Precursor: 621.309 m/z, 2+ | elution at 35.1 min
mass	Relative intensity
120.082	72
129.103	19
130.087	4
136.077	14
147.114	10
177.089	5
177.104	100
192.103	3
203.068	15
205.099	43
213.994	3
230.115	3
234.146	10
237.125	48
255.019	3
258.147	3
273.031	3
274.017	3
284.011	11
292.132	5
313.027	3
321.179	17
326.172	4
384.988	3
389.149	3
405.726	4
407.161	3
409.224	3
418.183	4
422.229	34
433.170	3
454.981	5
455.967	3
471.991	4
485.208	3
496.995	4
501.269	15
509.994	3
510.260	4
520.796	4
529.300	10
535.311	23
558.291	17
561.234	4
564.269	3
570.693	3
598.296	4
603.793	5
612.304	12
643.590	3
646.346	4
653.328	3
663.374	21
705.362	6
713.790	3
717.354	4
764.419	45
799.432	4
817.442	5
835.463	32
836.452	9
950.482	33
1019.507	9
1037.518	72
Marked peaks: 120.082 -> imm(F) | 129.103 -> y1-H2O | 130.087 -> y1-NH3 | 147.114 -> y1 | 177.104 -> a2 | 203.068 -> internal-SN[Deamidated] | 205.099 -> b2 | 230.115 -> internal-TQ | 234.146 -> y2 | 292.132 -> b3 | 321.179 -> y3 | 389.149 -> b4-H2O | 407.161 -> b4 | 409.224 -> y8-H2O^2 | 422.229 -> y4 | 510.260 -> y10-H2O^2 | 535.311 -> y5 | 561.234 -> b6-H2O | 612.304 -> parent-H2O^2 | 646.346 -> y6-NH3 | 663.374 -> y6 | 764.419 -> y7 | 817.442 -> y8-H2O | 835.463 -> y8 | 950.482 -> y9 | 1019.507 -> y10-H2O | 1037.518 -> y10
Peptide candidates: {"GFSN[Deamidated]ATQITSSK": "99%"}
Modifications: deamidation on N4 | Chemical formula: C52H84N14O21 | Bonds covered: 10 of 11 | Protein: Metal cation symporter ZIP8 (SLC39A8, Q9C0K1) | Organism: Homo sapiens | Order not shown by the fragments: G1-F2

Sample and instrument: The sample was obtained from Homo sapiens. MS/MS fragmentation: HCD.